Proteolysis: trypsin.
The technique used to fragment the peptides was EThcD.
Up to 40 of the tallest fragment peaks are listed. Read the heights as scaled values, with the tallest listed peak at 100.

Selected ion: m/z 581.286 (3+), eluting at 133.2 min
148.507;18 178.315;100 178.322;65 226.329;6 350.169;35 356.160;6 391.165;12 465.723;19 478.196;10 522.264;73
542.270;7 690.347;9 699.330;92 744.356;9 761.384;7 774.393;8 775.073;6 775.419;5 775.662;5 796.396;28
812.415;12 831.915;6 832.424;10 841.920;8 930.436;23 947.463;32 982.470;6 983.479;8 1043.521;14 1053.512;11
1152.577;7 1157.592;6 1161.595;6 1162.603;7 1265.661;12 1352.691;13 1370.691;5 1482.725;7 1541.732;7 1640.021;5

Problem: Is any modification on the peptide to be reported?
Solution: Yes, it carries oxidation on M1.

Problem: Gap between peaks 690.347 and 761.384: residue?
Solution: Measured gap 71.037 versus residue mass 71.037: a match to alanine (A).

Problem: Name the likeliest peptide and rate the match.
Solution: M[+15.9949]PESLVAWLPDPDGAK, 0.99

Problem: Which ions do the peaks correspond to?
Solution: 699.330 [y7], 350.169 [y7(2+)], 947.463 [c8], 796.396 [z8], 930.436 [b8], 1043.521 [b9], 1352.691 [z13], 1265.661 [z12], 812.415 [y8], 391.165 [c3], 1053.512 [z10], 478.196 [c4], 690.347 [c6], 744.356 [b7], 983.479 [z9+H], 1541.732 [c14], 1152.577 [z11], 761.384 [c7], 982.470 [z9], 1157.592 [c10]

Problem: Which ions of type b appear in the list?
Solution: b7, b8 and b9.

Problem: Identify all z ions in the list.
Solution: z8, z9, z10, z11, z12 and z13.